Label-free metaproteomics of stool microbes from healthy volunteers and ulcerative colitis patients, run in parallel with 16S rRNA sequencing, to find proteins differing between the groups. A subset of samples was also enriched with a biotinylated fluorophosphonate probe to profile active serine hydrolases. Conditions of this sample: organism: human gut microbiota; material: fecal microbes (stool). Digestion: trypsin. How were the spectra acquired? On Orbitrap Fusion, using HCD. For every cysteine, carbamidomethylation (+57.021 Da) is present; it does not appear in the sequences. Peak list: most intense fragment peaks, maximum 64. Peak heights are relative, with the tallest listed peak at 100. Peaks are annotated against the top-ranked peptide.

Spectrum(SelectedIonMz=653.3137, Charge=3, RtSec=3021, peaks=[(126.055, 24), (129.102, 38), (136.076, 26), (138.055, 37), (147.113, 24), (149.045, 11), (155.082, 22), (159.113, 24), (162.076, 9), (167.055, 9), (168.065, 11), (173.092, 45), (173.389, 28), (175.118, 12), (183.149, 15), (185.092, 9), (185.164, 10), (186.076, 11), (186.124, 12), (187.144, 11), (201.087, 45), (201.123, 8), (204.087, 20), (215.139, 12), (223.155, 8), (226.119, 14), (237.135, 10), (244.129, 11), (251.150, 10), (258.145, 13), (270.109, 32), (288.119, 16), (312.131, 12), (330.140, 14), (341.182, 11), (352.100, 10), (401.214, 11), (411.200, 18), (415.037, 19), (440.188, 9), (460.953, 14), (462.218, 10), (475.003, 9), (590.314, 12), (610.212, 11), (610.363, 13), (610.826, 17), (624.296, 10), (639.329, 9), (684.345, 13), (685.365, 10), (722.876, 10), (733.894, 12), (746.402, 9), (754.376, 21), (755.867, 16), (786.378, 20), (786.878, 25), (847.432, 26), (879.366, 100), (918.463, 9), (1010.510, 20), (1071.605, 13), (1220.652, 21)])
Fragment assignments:
129.102: y1-18
136.076: Imm-Y
147.113: y1
173.092: a2
201.087: b2
226.119: int(SVG-18)
244.129: int(SVG)
258.145: y2-18
270.109: b3-18
288.119: b3
352.100: int(GM(ox)M(ox))
462.218: y4
590.314: y5
610.826: y11^2
684.345: y12^2
746.402: y7
754.376: y14-64^2
786.378: y14^2
786.878: y14^2+i
1010.510: y9
1220.652: y11
Candidates: {"AESVGM(ox)M(ox)PIYTGVKGEEK": "99%"}
Mods: oxidation on M6 and oxidation on M7
Mass error: +1.0 ppm
Intensity explained: 39%
Cleavages seen: 10 of 17
Observed mass: 1956.919 Da
Stretches of unproven order: A1-E2, G5-M6, P8-I9, Y10-T11, G12-V13, G15-E17